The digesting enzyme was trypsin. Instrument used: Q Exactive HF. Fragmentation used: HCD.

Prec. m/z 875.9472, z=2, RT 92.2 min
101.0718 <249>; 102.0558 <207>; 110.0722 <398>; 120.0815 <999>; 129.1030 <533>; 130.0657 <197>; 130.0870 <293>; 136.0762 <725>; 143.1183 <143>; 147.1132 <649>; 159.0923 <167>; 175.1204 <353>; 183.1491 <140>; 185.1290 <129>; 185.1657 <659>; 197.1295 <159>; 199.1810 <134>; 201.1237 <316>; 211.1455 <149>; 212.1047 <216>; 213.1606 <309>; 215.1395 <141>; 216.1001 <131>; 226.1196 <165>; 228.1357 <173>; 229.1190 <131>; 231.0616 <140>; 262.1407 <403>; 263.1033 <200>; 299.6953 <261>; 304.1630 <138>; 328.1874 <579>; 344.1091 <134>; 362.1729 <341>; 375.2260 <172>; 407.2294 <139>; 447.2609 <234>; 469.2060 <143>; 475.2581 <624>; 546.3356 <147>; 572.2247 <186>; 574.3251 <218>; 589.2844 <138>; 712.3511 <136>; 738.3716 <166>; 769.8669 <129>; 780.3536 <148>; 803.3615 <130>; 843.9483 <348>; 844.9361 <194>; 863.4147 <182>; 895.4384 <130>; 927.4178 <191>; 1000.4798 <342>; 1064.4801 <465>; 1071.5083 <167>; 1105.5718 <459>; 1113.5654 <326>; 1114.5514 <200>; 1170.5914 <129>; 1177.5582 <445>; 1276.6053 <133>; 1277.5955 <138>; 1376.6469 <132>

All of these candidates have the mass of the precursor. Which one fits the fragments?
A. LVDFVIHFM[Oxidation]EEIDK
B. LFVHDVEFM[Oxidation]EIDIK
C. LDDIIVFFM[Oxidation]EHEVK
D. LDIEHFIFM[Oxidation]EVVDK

LVDFVIHFM[Oxidation]EEIDK, labeled A. Matched b and y fragment ions: 15 for A, 3 for B, 4 for C and 3 for D.

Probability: 99%
Interpreted peaks: immonium E = 102.0558; immonium H = 110.0722; immonium F = 120.0815; y1-H2O = 129.1030; y1-NH3 = 130.0870; y1 = 147.1132; a2 = 185.1657; internal ID-CO = 201.1237; b2 = 213.1606; internal ID = 229.1190; y2 = 262.1407; internal DF = 263.1033; b3 = 328.1874; internal VDF = 362.1729; y3 = 375.2260; a4 = 447.2609; b4 = 475.2581; b5 = 574.3251; y9²⁺ = 589.2844; y11²⁺ = 712.3511; y12²⁺ = 769.8669; y6 = 780.3536; precursor-CH4SO²⁺ = 843.9483; y7-CH4SO = 863.4147; y7 = 927.4178; y8-CH4SO = 1000.4798; y8 = 1064.4801; y9-CH4SO = 1113.5654; y9 = 1177.5582; b11 = 1376.6469